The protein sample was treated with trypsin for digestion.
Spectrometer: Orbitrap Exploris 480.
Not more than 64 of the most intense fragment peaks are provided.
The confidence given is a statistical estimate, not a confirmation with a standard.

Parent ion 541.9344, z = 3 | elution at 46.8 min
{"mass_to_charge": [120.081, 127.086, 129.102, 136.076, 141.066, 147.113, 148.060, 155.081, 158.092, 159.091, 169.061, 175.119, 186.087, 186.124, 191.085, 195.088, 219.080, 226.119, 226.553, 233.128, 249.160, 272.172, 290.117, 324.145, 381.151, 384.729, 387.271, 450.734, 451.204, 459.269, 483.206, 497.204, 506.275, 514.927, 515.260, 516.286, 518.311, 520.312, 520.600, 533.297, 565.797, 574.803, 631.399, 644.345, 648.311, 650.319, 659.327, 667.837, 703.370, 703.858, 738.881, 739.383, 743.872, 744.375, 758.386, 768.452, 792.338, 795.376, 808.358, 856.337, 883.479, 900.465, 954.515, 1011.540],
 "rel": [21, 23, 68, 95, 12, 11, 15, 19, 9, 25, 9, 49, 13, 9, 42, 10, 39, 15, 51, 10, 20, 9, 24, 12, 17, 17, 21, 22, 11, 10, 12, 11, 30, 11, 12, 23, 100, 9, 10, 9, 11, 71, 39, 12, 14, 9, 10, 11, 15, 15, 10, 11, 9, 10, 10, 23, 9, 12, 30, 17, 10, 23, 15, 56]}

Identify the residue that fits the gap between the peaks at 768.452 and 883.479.
A gap of 115.027 fits aspartate (D), residue mass 115.027.

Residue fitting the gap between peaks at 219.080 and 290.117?
That is a gap of 71.037, so it matches alanine (A) (residue mass 71.037).

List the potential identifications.
M[Oxidation]AAWHGADHIMVIR
Posterior probability: 99%

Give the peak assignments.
[(155.081, "b2-CH4SO"), (158.092, "y1-NH3"), (159.091, "immonium W"), (175.119, "y1"), (191.085, "a2"), (195.088, "HG internal"), (219.080, "b2"), (226.119, "b3-CH4SO"), (290.117, "b3"), (324.145, "WH internal"), (381.151, "HGAD internal"), (384.729, "y6^2"), (387.271, "y3"), (497.204, "b9^2"), (506.275, "y9^2"), (518.311, "y4"), (520.600, "prec-CH4SO^3"), (565.797, "y10-H2O^2"), (574.803, "y10^2"), (631.399, "y5"), (659.327, "y11-NH3^2"), (667.837, "y11^2"), (703.370, "y12^2"), (738.881, "y13^2"), (739.383, "y13^2+i"), (768.452, "y6"), (792.338, "b8-CH4SO"), (856.337, "b8"), (883.479, "y7"), (954.515, "y8"), (1011.540, "y9")]
Probable co-eluting peptide: GIKFSVAYNQGNVAR/3 at m/z 541.96, with y4 459.269, y5 516.286, y6 644.345, y7 758.386